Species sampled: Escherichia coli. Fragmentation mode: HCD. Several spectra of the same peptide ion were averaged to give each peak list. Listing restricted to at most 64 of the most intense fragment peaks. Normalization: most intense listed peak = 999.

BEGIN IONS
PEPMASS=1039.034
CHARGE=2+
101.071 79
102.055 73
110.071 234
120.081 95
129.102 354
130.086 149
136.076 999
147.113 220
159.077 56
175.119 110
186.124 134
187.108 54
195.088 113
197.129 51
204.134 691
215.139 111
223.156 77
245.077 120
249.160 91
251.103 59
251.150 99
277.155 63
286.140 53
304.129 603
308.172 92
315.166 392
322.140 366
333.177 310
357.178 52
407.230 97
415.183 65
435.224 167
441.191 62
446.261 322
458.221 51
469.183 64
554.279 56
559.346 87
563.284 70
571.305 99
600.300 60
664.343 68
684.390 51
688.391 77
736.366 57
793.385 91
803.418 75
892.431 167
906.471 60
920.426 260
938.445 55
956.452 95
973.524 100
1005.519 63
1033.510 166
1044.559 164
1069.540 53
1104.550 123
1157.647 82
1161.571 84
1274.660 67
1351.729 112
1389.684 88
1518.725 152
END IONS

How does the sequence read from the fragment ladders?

A neutral mass of 2076.053 Da follows from the precursor at m/z 1039.034 with charge 2+.

Starting from water plus a proton (19.018), the y series reads from the C-terminus:
y1 147.113: +128.095 = K
y2 204.134: +57.021 = G
y3 333.177: +129.043 = E
y4 446.261: +113.084 = L/I
y5 559.346: +113.085 = L/I
y6 688.391: +129.045 = E
y7 803.418: +115.027 = D
y9 973.524: +170.106 = a gap that may be A + V, or G + L/I (this step gives no order)
y10 1044.559: +71.035 = A
y11 1157.647: +113.088 = L/I
y13 1351.729: +194.082 = a gap that may be G + H (this step gives no order)
Remaining mass between the last y ion and MH+: 725.33 = unidentified residues

We read the b series from the N-terminus, starting from a proton (1.007):
b2 159.077: +158.070 = a gap that may be A + S, or G + T (this step gives no order)
b3 322.140: +163.063 = Y
b4 435.224: +113.084 = L/I
b5 563.284: +128.060 = Q
b? 920.426: +357.142 = unidentified residues
b? 1033.510: +113.084 = L/I
b? 1104.550: +71.040 = A
b? 1161.571: +57.021 = G
b? 1274.660: +113.089 = L/I
b? 1389.684: +115.024 = D
b? 1518.725: +129.041 = E

From b 563.284, y 1351.729 and the neutral mass: 163.06 = Y

What the steps support is [gap 158.070]YLQY[gap 194.082]LAGLDELLEGK; they leave the rest open. L stands for leucine or isoleucine, which have the same mass.

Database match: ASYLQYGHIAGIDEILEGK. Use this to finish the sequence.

Gap 158.070 -> AS (158.069)
Gap 194.082 -> GH (194.080)
The whole peptide comes to 2076.053 Da, against 2076.053 measured.

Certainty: 0.99
Matched peaks:
Imm-Q	101.07
Imm-E	102.06
Imm-H	110.07
y1-H2O	129.10
y1-NH3	130.09
Imm-Y	136.08
y1	147.11
b2	159.08
y2-H2O	186.12
y2-NH3	187.11
GH internal	195.09
y2	204.13
HI-CO internal	223.16
DE internal	245.08
YL-CO internal	249.16
SY internal	251.10
HI internal	251.15
YL internal	277.16
GID internal	286.14
b3-H2O	304.13
GHI internal	308.17
y3-H2O	315.17
b3	322.14
y3	333.18
AGID internal	357.18
a4	407.23
GIDE internal	415.18
b4	435.22
y4	446.26
y5	559.35
b5	563.28
y6	688.39
y7	803.42
a8	892.43
b8	920.43
y9	973.52
a9	1005.52
b9	1033.51
y10	1044.56
b10	1104.55
y11	1157.65
b11	1161.57
b12	1274.66
y13	1351.73
b13	1389.68
b14	1518.73